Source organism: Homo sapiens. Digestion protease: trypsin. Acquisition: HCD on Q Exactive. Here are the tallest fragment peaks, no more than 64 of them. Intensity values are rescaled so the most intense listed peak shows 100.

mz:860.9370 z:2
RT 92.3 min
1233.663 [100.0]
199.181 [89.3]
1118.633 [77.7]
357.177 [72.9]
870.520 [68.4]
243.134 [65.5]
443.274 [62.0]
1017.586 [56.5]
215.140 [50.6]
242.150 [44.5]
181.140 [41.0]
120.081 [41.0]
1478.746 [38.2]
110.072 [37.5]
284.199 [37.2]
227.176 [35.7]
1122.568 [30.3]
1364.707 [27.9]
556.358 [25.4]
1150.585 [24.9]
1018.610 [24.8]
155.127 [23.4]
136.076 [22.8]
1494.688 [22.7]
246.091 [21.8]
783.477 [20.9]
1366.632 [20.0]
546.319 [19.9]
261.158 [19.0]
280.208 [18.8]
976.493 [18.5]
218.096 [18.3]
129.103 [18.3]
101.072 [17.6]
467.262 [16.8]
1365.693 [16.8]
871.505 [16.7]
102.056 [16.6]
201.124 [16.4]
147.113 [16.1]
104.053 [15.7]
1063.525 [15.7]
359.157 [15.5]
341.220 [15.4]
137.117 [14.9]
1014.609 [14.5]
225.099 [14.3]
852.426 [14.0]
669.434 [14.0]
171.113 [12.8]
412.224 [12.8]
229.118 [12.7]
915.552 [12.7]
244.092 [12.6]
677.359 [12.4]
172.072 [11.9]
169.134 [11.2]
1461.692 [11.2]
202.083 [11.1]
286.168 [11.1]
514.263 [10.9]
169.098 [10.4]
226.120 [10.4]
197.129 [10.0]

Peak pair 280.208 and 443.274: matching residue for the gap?
Peak-to-peak difference 163.066; matches tyrosine (Y), residue mass 163.063.

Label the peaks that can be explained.
* 181.14 = y1 +R(+6)
* 280.21 = y2 +V
* 443.27 = y3 +Y
* 556.36 = y4 +L
* 669.43 = y5 +L
* 783.48 = y6 +N
* 870.52 = y7 +S
* 1017.59 = y8 +F
* 1118.63 = y9 +T
* 1233.66 = y10 +D
* 1364.71 = y11 +M
* 1478.75 = y12 +N
* 243.13 = b2 +IE
* 357.18 = b3 +N
* 215.14 = a2
* 852.43 = parent-NH3++
* 199.18 = internal LL-CO
* 202.08 = internal SN
* 218.10 = internal NM-CO
* 227.18 = internal LL
* 244.09 = internal EN
* 246.09 = internal NM
* 341.22 = internal NLL
* 102.06 = Imm-E
* 104.05 = Imm-M
* 120.08 = Imm-F
* 136.08 = Imm-Y

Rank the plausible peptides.
IENMDTFSNLLYVR(+6), probability 0.99

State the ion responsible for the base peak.
m/z 1233.663 is assigned as y10, that is, the last 10 residues (DTFSNLLYVR), charge 1+.